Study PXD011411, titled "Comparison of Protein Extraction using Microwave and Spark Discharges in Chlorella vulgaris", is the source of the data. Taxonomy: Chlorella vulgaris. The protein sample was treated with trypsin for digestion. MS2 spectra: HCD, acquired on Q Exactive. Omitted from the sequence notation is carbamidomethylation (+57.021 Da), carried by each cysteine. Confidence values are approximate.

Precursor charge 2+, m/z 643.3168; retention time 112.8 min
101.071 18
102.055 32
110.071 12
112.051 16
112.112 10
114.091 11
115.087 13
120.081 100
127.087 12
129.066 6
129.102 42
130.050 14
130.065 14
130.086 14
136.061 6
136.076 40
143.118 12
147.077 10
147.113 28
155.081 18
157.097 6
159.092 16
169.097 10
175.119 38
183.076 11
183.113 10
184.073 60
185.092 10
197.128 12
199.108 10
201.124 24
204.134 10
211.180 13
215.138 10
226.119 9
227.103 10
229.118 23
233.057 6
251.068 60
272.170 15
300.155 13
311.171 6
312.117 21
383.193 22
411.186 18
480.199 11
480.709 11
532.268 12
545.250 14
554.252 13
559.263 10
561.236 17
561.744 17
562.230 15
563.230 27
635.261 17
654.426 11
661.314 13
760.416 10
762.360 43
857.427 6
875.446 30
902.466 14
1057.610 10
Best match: [Gln->pyro-Glu]-QAEVLTEIEDR (99%)
Formula: C54H88N14O22 | Mass error: -0.6 ppm | Bonds covered: 7 of 10 | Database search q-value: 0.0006 | From protein: Uncharacterized protein (D9Q98_010144, A0A9D4YWD8) | Location: 101-111 | Observed mass: 1284.619 Da | Stretches of unproven order: Q1-A2, I8-D10
Marked peaks:
101.071	Imm-Q
102.055	Imm-E
155.081	a2
175.119	y1
183.076	b2
312.117	b3
383.193	a4
411.186	b4
532.268	y4
661.314	y5
762.360	y6
857.427	y7-H2O
875.446	y7